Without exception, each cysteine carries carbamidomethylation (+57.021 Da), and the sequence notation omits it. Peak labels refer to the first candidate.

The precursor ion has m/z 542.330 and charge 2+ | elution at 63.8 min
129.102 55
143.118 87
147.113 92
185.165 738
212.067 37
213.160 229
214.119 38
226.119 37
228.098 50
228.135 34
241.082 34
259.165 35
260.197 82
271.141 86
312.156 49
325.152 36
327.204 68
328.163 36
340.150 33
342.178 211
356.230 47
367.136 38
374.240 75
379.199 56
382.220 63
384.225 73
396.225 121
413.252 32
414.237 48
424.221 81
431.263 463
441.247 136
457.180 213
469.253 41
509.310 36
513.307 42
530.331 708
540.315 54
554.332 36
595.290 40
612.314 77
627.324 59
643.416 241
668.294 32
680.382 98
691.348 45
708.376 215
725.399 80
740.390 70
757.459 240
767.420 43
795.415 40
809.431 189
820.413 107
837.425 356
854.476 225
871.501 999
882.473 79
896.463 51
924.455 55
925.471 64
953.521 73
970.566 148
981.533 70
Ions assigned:
147.113	y1 +K
260.197	y2 +L
374.240	y3 +N
431.263	y4 +G
530.331	y5 +V
643.416	y6 +I
757.459	y7 +N
871.501	y8 +N
970.566	y9 +V
213.160	b2 +LV
327.204	b3 +N
441.247	b4 +N
554.332	b5 +I
129.102	y1-H2O
356.230	y3-H2O
413.252	y4-H2O
414.237	y4-NH3
513.307	y5-NH3
854.476	y8-NH3
424.221	b4-NH3
185.165	a2
214.119	int VN
228.135	int NI
271.141	int VGN
328.163	int VNN
342.178	int NNI
384.225	int NIVG
Top hit: LVNNIVGNLK
Match confidence: almost certain
Next best: none
Modifications: none
Bond coverage: 9 of 9
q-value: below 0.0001

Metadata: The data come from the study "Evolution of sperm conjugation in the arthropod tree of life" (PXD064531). The protein sample was treated with trypsin for digestion. Instrument used: Orbitrap Fusion Lumos.